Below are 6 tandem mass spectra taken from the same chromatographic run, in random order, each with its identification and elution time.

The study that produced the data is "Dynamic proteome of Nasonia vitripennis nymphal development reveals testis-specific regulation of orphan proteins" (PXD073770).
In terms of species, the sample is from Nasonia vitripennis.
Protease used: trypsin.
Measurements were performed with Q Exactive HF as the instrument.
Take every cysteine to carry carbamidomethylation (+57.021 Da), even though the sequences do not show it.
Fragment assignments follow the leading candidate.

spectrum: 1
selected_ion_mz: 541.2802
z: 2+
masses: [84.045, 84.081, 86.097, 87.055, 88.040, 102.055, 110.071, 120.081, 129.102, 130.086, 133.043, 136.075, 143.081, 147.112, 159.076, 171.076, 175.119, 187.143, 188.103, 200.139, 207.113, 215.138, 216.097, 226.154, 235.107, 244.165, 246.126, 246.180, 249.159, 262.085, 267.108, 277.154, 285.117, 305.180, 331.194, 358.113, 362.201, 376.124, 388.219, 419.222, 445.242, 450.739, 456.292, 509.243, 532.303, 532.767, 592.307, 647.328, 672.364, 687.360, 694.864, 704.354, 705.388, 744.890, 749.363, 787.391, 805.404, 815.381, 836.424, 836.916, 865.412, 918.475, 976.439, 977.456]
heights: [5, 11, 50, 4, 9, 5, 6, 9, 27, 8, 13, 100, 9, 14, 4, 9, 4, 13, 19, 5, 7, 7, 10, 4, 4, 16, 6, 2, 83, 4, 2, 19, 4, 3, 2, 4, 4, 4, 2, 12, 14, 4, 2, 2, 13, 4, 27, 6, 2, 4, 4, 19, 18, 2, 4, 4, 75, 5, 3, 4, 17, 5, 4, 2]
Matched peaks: {"y1": 147.11, "y3": 305.18, "y4": 362.20, "y5": 419.22, "y6": 532.30, "y7": 647.33, "y8": 704.35, "y9": 805.40, "y10": 918.48, "b2": 277.15, "y1-H2O": 129.10, "y1-NH3": 130.09, "y2-H2O": 200.14, "y9-H2O": 787.39, "y10-H2O^2": 450.74, "a2": 249.16, "precursor-NH3^2": 532.77, "TG internal": 159.08, "LT-CO internal": 187.14, "LT internal": 215.14, "GSA internal": 216.10, "imm. K-NH3": 84.08, "imm. L/I": 86.10, "imm. D": 88.04, "imm. Y": 136.08}
Interpretation: YLTGDLGGSAK (prob. 0.99)
Retention time: 35.7 min

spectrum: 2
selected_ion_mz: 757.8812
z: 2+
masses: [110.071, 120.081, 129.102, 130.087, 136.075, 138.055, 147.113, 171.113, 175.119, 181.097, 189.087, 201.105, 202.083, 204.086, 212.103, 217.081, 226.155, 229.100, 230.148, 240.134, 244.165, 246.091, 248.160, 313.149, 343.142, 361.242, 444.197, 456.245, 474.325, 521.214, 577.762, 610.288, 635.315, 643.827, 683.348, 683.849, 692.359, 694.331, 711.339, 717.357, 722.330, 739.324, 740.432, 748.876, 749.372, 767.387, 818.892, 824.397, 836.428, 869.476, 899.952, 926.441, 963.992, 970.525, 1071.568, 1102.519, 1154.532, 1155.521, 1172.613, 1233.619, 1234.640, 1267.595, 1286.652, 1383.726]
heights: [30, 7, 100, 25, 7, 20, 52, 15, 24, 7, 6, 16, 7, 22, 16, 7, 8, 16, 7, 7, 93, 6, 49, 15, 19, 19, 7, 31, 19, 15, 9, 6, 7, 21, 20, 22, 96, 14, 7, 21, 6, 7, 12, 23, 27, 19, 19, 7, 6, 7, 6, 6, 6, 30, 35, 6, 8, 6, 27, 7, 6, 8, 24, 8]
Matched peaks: {"y1": 147.11, "y2": 248.16, "y3": 361.24, "y4": 474.33, "y6": 740.43, "y7": 869.48, "y8": 970.53, "y9": 1071.57, "y10": 1172.61, "y11": 1286.65, "y11^2": 643.83, "y12": 1383.73, "y12^2": 692.36, "b2": 229.10, "b3": 343.14, "b4": 444.20, "b9^2": 521.21, "b10": 1154.53, "b10^2": 577.76, "b11": 1267.60, "y1-H2O": 129.10, "y1-NH3": 130.09, "y2-H2O": 230.15, "y11-NH3^2": 635.32, "y12-H2O^2": 683.35, "y12-NH3^2": 683.85, "a2": 201.11, "precursor-H2O^2": 748.88, "precursor-NH3^2": 749.37, "PN internal": 212.10, "PNT internal": 313.15, "imm. H": 110.07}
Interpretation: MPNTTTEHELLTK (prob. 0.99)
Retention time: 33.3 min

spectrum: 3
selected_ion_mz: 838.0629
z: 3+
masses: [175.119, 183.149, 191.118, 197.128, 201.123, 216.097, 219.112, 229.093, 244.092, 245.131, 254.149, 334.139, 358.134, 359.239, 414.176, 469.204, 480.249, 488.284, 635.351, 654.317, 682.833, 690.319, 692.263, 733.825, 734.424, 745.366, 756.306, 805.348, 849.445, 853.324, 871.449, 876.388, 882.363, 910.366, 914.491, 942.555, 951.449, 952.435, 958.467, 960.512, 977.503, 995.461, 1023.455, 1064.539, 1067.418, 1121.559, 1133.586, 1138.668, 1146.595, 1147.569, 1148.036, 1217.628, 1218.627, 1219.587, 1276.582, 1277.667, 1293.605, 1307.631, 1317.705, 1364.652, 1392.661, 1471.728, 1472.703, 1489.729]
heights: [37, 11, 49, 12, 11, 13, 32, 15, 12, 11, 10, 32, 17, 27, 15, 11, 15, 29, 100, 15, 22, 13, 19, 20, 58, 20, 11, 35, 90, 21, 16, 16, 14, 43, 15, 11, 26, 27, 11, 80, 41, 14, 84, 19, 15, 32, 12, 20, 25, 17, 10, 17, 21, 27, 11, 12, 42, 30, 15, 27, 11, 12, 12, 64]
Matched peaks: {"y1": 175.12, "y3": 359.24, "y4": 488.28, "y5": 635.35, "y6": 734.42, "y7": 849.45, "y8": 977.50, "y9": 1064.54, "y10": 1121.56, "y12": 1293.61, "y13": 1392.66, "y14": 1489.73, "y14^2": 745.37, "b2": 219.11, "b3": 334.14, "b7": 910.37, "b8": 1023.46, "b10": 1219.59, "b11": 1276.58, "y8-H2O^2": 480.25, "y14-H2O": 1471.73, "y14-NH3": 1472.70, "a2": 191.12, "a8": 995.46, "PV internal": 197.13, "SQ internal": 216.10, "QD internal": 244.09, "PVG internal": 254.15, "FEH internal": 414.18}
Interpretation: FADYFEHIPVGDGSQDVFEAIR (prob. 0.99)
Retention time: 82.2 min

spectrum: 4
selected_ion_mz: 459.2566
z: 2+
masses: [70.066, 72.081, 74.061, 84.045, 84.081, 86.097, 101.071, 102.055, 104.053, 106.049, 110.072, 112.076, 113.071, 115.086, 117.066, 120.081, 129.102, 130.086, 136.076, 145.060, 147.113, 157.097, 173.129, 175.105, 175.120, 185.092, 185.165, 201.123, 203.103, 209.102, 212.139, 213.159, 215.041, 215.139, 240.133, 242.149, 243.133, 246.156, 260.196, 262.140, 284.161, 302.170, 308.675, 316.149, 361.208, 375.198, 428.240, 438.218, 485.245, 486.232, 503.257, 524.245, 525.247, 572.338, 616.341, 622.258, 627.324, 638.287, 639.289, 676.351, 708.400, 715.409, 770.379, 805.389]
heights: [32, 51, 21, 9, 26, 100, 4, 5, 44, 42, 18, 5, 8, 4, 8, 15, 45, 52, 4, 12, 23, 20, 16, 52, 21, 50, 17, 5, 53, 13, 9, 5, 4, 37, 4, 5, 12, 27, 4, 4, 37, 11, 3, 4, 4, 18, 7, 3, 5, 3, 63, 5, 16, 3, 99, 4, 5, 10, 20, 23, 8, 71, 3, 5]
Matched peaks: {"y1": 175.12, "y2": 246.16, "y3": 375.20, "y4": 503.26, "y5": 616.34, "y5^2": 308.68, "y6": 715.41, "b2": 203.10, "b3": 302.17, "y4-H2O": 485.25, "y4-NH3": 486.23, "b2-H2O": 185.09, "b3-H2O": 284.16, "a1": 74.06, "a2": 175.11, "TV-CO internal": 173.13, "VL-CO internal": 185.17, "TV internal": 201.12, "VL internal": 213.16, "LQ internal": 242.15, "imm. V": 72.08, "imm. E-H2O": 84.05, "imm. L/I": 86.10, "imm. Q": 101.07, "imm. E": 102.06}
Interpretation: TTVLQEAR (prob. 0.99)
Retention time: 24.3 min

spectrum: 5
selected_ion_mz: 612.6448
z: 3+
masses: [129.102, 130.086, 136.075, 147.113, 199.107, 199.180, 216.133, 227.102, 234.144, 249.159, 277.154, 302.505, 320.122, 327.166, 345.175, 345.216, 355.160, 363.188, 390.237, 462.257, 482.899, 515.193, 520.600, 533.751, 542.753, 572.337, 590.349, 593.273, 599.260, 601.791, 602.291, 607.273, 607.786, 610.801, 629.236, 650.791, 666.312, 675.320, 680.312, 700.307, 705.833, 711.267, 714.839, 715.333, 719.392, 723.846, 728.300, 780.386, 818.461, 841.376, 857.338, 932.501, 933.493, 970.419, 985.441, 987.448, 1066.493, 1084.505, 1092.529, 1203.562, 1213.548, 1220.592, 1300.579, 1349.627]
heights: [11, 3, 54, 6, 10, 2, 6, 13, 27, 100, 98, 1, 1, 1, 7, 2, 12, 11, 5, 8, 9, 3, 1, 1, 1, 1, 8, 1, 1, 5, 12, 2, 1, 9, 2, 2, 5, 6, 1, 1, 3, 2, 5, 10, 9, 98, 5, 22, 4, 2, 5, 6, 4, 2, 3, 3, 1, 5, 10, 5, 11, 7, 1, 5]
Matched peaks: {"y1": 147.11, "y2": 234.14, "y3": 363.19, "y4": 462.26, "y5": 590.35, "y6": 719.39, "y7": 818.46, "y8": 932.50, "y9": 1092.53, "y10": 1220.59, "y10^2": 610.80, "y11": 1349.63, "y11^2": 675.32, "y12^2": 723.85, "y12^3": 482.90, "y13^2": 780.39, "b2": 277.15, "b3": 390.24, "y1-H2O": 129.10, "y1-NH3": 130.09, "y2-H2O": 216.13, "y3-H2O": 345.18, "y5-H2O": 572.34, "y10-NH3": 1203.56, "y10-H2O^2": 601.79, "y10-NH3^2": 602.29, "y11-H2O^2": 666.31, "y12-H2O^2": 714.84, "y12-NH3^2": 715.33, "a2": 249.16, "PE-CO internal": 199.11, "PE internal": 227.10, "PEQ internal": 355.16, "PEQC internal": 515.19, "PEQCN internal": 629.24, "PEQCNV internal": 728.30, "imm. Y": 136.08}
Interpretation: YLIPEQCNVEKVESK (prob. 0.99)
Retention time: 44.4 min

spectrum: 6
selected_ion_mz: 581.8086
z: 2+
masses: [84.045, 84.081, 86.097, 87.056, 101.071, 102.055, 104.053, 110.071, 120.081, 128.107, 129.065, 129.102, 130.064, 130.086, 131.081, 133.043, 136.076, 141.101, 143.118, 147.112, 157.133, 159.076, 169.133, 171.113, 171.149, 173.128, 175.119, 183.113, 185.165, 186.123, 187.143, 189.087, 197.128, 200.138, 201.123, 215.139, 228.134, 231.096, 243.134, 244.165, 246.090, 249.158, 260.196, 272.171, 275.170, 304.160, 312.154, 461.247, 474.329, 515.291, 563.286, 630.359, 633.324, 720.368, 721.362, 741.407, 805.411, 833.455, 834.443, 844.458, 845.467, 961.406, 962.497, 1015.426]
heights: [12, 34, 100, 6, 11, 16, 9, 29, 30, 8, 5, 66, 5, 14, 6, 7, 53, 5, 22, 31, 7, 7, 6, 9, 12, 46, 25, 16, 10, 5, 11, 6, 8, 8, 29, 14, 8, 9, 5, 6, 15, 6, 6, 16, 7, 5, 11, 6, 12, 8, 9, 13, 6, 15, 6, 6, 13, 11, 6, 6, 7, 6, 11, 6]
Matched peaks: {"y1": 147.11, "y2": 275.17, "y3": 461.25, "y5": 633.32, "y6": 720.37, "y7": 833.46, "y8": 962.50, "b2": 201.12, "y1-H2O": 129.10, "y1-NH3": 130.09, "b2-H2O": 183.11, "b3-H2O": 312.15, "a2": 173.13, "imm. E-H2O": 84.05, "imm. K-NH3": 84.08, "imm. L/I": 86.10, "imm. Q": 101.07, "imm. E": 102.06}
Interpretation: VTELSTAWQK (prob. 0.99)
Retention time: 44.1 min